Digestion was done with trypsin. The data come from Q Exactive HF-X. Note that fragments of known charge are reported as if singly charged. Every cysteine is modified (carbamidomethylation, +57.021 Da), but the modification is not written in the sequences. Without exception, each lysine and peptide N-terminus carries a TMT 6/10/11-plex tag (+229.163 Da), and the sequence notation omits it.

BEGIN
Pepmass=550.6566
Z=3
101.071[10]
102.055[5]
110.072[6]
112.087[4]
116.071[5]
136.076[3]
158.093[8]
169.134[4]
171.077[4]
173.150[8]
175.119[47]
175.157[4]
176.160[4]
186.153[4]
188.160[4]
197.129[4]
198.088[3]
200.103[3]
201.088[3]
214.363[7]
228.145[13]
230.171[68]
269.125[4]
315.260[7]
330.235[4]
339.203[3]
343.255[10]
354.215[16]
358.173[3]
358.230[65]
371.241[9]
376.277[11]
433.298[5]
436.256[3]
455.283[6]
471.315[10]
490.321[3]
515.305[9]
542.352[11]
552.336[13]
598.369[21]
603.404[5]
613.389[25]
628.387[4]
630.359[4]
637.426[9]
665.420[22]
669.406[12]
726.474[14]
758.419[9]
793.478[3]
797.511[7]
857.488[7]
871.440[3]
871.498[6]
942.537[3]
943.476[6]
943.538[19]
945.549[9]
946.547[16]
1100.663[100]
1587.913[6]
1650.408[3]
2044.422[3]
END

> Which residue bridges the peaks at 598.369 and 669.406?
Peak-to-peak difference 71.037; matches alanine (A), residue mass 71.037.

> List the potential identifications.
QPPIQSTAGAVPVR
Match probability: 0.99

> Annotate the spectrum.
175.12 is y1 +R, 371.24 is y3 +PV, 598.37 is y6 +GAV, 669.41 is y7 +A, 857.49 is y9 +ST, 358.23 is b1 +Q, 455.28 is b2 +P, 552.34 is b3 +P, 665.42 is b4 +I, 793.48 is b5 +Q, 158.09 is y1-NH3, 354.22 is y3-NH3, 330.24 is a1, 637.43 is a4, 200.10 is AGA internal, 339.20 is PIQ internal, 436.26 is PPIQ internal, 101.07 is imm. Q, 112.09 is imm. R-NH3, 230.17 is cleaved tag

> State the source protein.
Microfibrillar-associated protein 1 (MFAP1, P55081), residues 10 to 23.

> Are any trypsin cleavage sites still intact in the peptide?
No site was missed.